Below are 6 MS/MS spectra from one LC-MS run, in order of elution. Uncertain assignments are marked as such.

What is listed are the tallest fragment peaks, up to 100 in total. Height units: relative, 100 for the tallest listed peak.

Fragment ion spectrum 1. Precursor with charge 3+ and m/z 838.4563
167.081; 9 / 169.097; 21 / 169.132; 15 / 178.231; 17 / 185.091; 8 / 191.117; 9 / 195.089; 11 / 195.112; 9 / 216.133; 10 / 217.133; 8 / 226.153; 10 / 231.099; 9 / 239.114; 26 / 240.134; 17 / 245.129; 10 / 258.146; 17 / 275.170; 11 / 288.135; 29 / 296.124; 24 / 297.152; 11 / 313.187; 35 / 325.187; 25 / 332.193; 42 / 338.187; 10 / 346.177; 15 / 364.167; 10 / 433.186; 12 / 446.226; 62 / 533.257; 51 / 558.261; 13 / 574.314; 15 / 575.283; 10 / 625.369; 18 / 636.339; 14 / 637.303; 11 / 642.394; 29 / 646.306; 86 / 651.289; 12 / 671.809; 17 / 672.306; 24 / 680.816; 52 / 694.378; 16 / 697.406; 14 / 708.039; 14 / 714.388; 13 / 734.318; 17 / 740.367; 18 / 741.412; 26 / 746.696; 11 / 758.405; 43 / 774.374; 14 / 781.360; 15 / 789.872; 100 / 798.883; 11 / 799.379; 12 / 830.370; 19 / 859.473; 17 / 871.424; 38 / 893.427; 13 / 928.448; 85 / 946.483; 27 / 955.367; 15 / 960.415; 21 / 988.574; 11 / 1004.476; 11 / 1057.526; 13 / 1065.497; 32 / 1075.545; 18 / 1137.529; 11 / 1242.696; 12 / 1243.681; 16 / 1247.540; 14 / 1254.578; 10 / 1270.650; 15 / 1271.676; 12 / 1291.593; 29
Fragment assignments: 446.226 (y4), 574.314 (y5 +K), 758.405 (y7 +PS), 946.483 (y9 +ST), 1270.650 (y12 +PVQ), 642.394 (b5), 1242.696 (b11), 1057.526 (y10-NH3), 625.369 (b5-NH3), 313.187 (b5-NH3 2+)
Top hit: KKEQKPFTPASPVQSTPSKPSDK via the M+1 peak
Confidence: highly likely, 85%
Next best: -
Mods: none | Theoretical neutral mass: 2511.3333 Da | Explained intensity: 17% | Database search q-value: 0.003 | Residues the ladder does not order: K1-K5, P6-S11, P12-Q14, S15-T16, P17-S18, P20-K23

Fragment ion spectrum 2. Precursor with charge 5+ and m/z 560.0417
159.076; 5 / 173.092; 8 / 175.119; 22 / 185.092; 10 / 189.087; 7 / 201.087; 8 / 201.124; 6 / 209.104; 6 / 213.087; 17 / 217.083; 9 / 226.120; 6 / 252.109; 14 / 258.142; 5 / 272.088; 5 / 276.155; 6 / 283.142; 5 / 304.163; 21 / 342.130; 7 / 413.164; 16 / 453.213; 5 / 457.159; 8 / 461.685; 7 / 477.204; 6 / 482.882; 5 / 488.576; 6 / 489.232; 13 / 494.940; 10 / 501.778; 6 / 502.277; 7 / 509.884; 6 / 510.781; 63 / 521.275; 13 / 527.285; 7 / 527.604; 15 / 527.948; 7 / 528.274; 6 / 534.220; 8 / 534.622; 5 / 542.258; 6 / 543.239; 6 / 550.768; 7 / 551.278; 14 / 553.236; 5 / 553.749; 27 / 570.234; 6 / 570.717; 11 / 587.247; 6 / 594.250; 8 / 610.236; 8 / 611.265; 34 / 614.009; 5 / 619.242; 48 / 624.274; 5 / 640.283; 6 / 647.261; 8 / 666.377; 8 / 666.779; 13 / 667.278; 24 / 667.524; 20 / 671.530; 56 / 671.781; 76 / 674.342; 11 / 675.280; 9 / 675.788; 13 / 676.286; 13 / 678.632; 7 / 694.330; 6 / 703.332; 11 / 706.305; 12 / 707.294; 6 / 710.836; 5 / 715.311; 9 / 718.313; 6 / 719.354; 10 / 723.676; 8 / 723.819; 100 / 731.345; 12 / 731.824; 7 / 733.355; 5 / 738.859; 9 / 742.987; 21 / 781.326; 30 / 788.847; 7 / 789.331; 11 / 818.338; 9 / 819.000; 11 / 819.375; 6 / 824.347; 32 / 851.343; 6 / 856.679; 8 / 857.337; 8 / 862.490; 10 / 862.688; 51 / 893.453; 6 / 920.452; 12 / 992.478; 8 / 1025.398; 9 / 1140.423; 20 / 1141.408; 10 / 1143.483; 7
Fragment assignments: 175.119 (y1 +R), 304.163 (y2 +E), 489.232 (y7 2+), 611.265 (y9 2+ +DE), 723.819 (y11 2+ +PQ), 482.882 (y11 3+), 781.326 (y12 2+ +D), 742.987 (y18 3+), 824.347 (y20 3+ +EN(deam)), 862.688 (y21 3+ +D), 570.234 (b5), 553.749 (b10 2+), 675.788 (b12 2+ +ED), 703.332 (y5-NH3), 610.236 (b6-NH3), 666.779 (b12-H2O 2+), 667.278 (b12-NH3 2+), 715.311 (b13-H2O 2+), 342.130 (int(PDE)), 457.159 (int(PDEN(deam))), 676.286 (b12 2+ iso1)
Top hit: IPDEN(deam)GHDRAEDPQDEQERMEER
Confidence: highly likely, 85%
Next best: -
Mods: deamidation on N5 | Theoretical neutral mass: 2795.1689 Da | Explained intensity: 35% | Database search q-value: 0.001 | Residues the ladder does not order: I1-P2, E4-N5, G6-A10, P13-Q14, D15-E16, Q17-E21

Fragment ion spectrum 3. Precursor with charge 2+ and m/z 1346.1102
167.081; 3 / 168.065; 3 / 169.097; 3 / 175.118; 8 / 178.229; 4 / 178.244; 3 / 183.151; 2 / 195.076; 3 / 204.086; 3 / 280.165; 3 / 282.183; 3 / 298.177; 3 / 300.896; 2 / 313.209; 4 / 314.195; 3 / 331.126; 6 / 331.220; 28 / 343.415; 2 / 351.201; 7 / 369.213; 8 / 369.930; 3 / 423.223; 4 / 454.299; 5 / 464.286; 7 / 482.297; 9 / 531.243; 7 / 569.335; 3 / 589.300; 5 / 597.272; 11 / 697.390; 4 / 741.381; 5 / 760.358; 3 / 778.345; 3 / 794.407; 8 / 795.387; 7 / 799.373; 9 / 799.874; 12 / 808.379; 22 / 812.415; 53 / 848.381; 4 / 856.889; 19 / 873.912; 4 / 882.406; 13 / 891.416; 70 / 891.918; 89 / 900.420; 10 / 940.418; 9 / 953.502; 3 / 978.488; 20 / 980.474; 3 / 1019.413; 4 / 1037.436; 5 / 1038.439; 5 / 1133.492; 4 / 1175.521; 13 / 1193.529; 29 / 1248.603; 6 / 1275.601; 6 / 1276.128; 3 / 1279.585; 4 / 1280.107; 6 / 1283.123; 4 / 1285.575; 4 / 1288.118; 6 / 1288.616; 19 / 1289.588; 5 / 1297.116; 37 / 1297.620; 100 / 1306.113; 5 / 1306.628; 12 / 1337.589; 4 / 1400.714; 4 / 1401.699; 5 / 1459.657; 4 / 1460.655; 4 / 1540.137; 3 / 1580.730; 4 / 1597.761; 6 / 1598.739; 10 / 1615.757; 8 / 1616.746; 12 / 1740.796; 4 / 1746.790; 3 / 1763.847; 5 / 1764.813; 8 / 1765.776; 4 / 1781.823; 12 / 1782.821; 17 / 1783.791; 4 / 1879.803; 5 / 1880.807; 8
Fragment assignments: 175.118 (y1 +R), 331.220 (y2 +R), 760.358 (y6), 1879.803 (y17), 169.097 (b2 +AP), 282.183 (b3 +I), 369.213 (b4 +S), 482.297 (b5 +L), 569.335 (b6 +S), 697.390 (b7 +Q), 812.415 (b8 +D), 313.209 (y2-H2O), 314.195 (y2-NH3), 1175.521 (y11-H3PO4), 1597.761 (y15-H3PO4), 799.373 (y15-H3PO4 2+), 1781.823 (y17-H3PO4), 891.416 (y17-H3PO4 2+), 351.201 (b4-H2O), 464.286 (b5-H2O), 794.407 (b8-H2O), 795.387 (b8-NH3), 978.488 (b10-H2O), 1400.714 (b14-H2O), 1401.699 (b14-NH3), 1297.116 (precursor-H3PO4 2+), 1337.589 (precursor-NH3 2+), 280.165 (int(PIS-H2O)), 298.177 (int(PIS)), 331.126 (int(SQD)), 423.223 (int(PPLN(deam))), 799.874 (y15-H3PO4 2+ iso1), 891.918 (y17-H3PO4 2+ iso1), 1297.620 (precursor-H3PO4 2+ iso1), 1782.821 (y17-H3PO4 iso1), 1880.807 (y17 iso1)
Top hit: APISLSQDPSPPLN(deam)GSTTS(ph)C(cam)GPDRR
Confidence: highly likely, 90%
Next best: -
Mods: deamidation on N14, phosphorylation on S19 and carbamidomethylation on C20 | Theoretical neutral mass: 2690.2007 Da | Explained intensity: 63% | Residues the ladder does not order: A1-P2, P9-S19, C20-D23

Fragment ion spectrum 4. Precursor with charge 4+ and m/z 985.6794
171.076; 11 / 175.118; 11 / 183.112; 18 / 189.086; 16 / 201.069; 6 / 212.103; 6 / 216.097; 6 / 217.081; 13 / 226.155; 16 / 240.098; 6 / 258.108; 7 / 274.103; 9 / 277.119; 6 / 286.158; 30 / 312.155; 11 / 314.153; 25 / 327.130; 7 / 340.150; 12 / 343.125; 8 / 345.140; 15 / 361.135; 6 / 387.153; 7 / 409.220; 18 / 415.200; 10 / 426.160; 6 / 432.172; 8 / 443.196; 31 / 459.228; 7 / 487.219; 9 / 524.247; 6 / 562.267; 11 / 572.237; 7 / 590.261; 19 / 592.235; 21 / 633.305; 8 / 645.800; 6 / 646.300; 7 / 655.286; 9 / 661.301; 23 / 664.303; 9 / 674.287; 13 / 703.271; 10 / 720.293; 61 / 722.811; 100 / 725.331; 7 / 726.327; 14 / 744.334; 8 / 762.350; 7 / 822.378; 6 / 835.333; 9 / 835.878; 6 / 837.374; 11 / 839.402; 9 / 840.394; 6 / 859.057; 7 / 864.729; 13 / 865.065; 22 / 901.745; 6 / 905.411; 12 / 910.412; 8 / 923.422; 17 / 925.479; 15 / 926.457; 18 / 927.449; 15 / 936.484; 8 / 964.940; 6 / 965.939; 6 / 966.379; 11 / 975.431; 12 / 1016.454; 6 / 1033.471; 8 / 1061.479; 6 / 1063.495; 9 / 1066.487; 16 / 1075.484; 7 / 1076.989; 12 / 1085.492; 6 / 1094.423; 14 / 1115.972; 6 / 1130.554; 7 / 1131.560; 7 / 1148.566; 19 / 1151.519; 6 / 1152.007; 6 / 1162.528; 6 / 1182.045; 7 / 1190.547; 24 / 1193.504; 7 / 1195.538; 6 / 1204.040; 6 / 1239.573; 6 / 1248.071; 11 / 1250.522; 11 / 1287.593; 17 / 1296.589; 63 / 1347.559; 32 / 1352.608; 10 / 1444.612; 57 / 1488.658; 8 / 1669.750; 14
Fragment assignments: 175.118 (y1 +R), 592.235 (y4 +PC(cam)C(cam)), 720.293 (y5 +Q), 835.333 (y6 +D), 1094.423 (y8 +QM), 1193.504 (y9 +V), 1250.522 (y10 +G), 1347.559 (y11 +P), 674.287 (y11 2+), 1444.612 (y12 +P), 722.811 (y12 2+), 1669.750 (y14 +PK), 964.940 (y17 2+ +TGT), 1033.471 (y18 2+ +H), 1076.989 (y19 2+ +S), 1190.547 (y22 2+ +GGL), 1248.071 (y23 2+ +N(deam)), 1296.589 (y24 2+ +P), 864.729 (y24 3+), 837.374 (b8), 703.271 (y5-NH3), 905.411 (y16-H2O 2+), 1182.045 (y22-NH3 2+), 1239.573 (y23-NH3 2+), 1287.593 (y24-H2O 2+), 201.069 (b2-H2O), 314.153 (b3-H2O), 443.196 (b4-H2O), 590.261 (b5-H2O), 661.301 (b6-H2O), 762.350 (b7-H2O), 226.155 (int(PK)), 274.103 (int(TGD)), 277.119 (int(EF)), 327.130 (int(PN(deam)GG)), 345.140 (int(ATGD)), 865.065 (y24 3+ iso1)
Top hit: MSLEFATGDS(ph)TQPN(deam)GGLSHTGTPKPPGVQMDQPC(cam)C(cam)R
Confidence: more likely than not, 80%
Next best: MS(ph)LEFATGDSTQPNGGLSHTGTPKPPGVQMDQPC(cam)C(cam)R via the M+1 peak - less likely, 5%

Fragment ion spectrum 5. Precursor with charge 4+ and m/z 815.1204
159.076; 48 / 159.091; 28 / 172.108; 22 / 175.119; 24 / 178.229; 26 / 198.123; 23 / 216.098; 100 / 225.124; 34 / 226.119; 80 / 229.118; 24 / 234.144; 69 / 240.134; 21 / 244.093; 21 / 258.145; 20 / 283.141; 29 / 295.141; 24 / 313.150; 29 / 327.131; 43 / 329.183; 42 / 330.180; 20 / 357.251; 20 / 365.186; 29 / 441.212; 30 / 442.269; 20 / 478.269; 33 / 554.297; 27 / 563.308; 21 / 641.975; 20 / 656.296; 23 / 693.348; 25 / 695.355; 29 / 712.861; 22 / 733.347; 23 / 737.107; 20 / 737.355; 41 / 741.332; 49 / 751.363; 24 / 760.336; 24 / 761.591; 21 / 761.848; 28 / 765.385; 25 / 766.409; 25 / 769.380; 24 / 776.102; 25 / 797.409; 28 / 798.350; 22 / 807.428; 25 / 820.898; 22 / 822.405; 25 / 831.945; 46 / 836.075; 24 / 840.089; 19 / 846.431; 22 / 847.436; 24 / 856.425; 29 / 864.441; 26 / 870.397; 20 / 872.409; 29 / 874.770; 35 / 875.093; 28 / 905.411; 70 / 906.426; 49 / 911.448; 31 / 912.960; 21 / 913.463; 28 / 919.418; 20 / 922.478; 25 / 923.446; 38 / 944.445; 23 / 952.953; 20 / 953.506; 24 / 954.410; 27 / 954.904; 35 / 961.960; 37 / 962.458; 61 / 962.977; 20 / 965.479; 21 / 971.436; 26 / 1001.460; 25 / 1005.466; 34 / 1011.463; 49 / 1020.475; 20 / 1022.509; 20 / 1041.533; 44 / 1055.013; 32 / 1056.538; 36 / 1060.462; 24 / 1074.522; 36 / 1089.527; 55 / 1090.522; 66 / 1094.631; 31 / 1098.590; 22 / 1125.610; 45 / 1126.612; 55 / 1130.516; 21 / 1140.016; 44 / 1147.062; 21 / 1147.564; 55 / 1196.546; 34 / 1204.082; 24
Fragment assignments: 234.144 (y2 +SK), 365.186 (y3 +M), 478.269 (y4 +L), 693.348 (y6 +SQ), 822.405 (y7 +E), 923.446 (y8 +T), 159.076 (b2 +SA), 216.098 (b3 +G), 313.150 (b4 +P), 441.212 (b5 +Q), 656.296 (b7 +SQ), 769.380 (b8 +L), 953.506 (b10 +LA), 906.426 (y8-NH3), 1089.527 (y10-H3PO4), 954.410 (y16-H3PO4 2+), 1060.462 (y18-H3PO4 2+), 295.141 (b4-H2O), 751.363 (b8-H2O), 864.441 (b9-H2O), 1022.509 (b11-H2O), 226.119 (int(AGP)), 240.134 (int(ASV-H2O)), 258.145 (int(ASV)), 283.141 (int(GPQ)), 329.183 (int(SQL)), 954.904 (y16-H3PO4 2+ iso1), 1090.522 (y10-H3PO4 iso1)
Top hit: SAGPQSQLLASVIAEKS(ph)RS(ph)PS(ph)TESQLMSK
Confidence: more likely than not, 70%
Next best: SAGPQSQLLAS(ph)VIAEKSRS(ph)PS(ph)TESQLMSK - less likely, 10%
The site of the modification is ambiguous.

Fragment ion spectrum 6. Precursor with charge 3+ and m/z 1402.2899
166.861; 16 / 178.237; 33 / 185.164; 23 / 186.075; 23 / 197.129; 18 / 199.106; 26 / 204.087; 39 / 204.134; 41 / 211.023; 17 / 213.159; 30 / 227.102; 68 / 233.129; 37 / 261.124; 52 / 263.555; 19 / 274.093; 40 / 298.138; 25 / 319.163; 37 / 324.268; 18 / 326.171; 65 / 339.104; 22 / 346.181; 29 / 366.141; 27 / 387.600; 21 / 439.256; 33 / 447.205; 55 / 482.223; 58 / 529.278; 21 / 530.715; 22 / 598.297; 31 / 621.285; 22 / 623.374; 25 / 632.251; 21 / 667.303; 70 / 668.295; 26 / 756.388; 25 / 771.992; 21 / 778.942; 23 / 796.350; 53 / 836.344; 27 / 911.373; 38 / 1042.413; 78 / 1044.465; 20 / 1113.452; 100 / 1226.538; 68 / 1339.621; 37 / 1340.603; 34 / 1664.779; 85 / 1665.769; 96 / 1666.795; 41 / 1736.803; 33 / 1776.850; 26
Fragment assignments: 204.134 (y2 +GK), 319.163 (y3 +D), 482.223 (y4 +Y), 667.303 (y6 +GQ), 796.350 (y7 +E), 911.373 (y8 +D), 1042.413 (y9 +M), 1113.452 (y10 +A), 1226.538 (y11 +L), 1339.621 (y12 +I), 1664.779 (y15 +PEV), 298.138 (int(APE)), 326.171 (int(PEV)), 439.256 (int(PEVI)), 447.205 (int(PYW)), 623.374 (int(PEVILA)), 1665.769 (y15 iso1)
Top hit: LADFGSASMAS(ph)PANSFVGTPYWMAPEVILAMDEGQYDGK via the M+1 peak
Confidence: about even, 50%
Next best: LADFGSASMASPANSFVGT(ph)PYWMAPEVILAMDEGQYDGK via the M+1 peak - less likely, 10%; LADFGSAS(ph)MASPANSFVGTPYWMAPEVILAMDEGQYDGK via the M+1 peak - less likely, 10%; LADFGS(ph)ASMASPANSFVGTPYWMAPEVILAMDEGQYDGK via the M+1 peak - less likely, 5%
The site of the modification is ambiguous.

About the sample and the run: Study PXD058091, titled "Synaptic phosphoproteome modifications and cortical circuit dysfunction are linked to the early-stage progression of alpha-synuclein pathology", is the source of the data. The sample originates from Mus musculus. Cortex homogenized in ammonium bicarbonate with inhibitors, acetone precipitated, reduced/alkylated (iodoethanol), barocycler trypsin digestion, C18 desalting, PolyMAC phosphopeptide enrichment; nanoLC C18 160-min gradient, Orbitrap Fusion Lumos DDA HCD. Sample details: strain: C57; material: sensorimotor cortex homogenate; treatment: alpha-synuclein preformed fibrils; time: 3 months post-injection; extract: phosphopeptide enrichment (PolyMAC). The proteins were cleaved with trypsin. Instrument: Orbitrap Fusion Lumos (fragmentation by HCD).